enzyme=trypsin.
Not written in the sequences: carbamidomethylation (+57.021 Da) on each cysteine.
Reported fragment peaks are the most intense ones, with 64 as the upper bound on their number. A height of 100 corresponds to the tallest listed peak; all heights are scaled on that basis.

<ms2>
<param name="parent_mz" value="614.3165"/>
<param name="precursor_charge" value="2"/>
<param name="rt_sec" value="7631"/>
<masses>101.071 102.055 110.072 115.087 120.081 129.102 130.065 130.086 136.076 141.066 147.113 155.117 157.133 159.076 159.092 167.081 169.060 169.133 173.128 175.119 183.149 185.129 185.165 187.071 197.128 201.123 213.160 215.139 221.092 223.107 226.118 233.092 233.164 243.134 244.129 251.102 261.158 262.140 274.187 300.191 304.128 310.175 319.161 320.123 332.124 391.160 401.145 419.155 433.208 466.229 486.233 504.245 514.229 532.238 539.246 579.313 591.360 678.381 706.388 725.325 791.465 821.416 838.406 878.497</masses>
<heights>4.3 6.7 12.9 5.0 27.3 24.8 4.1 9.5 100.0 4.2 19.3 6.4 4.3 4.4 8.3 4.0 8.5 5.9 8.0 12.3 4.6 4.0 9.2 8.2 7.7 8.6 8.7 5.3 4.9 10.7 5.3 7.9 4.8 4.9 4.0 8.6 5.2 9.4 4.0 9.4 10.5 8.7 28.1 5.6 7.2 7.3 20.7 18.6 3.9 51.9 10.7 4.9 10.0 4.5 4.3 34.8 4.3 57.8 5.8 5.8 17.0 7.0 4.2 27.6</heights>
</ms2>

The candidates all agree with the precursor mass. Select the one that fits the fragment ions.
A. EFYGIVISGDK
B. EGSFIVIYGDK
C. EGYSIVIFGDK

Answer: C

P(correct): 0.99
Interpreted peaks: a1 = 102.055 | immonium F = 120.081 | y1-H2O = 129.102 | y1-NH3 = 130.086 | immonium Y = 136.076 | y1 = 147.113 | a2 = 159.076 | b2-H2O = 169.060 | internal SI-CO = 173.128 | internal IV-CO = 185.165 | b2 = 187.071 | internal SI = 201.123 | internal IV = 213.160 | internal GY = 221.092 | internal YS-CO = 223.107 | internal YS-H2O = 233.092 | internal IF-CO = 233.164 | y2-H2O = 244.129 | internal YS = 251.102 | internal IF = 261.158 | y2 = 262.140 | internal SIV = 300.191 | y3 = 319.161 | internal FGD = 320.123 | b3-H2O = 332.124 | b4-H2O = 419.155 | internal IFGD = 433.208 | y4 = 466.229 | b5-H2O = 532.238 | y5 = 579.313 | y6 = 678.381 | y7 = 791.465 | y8 = 878.497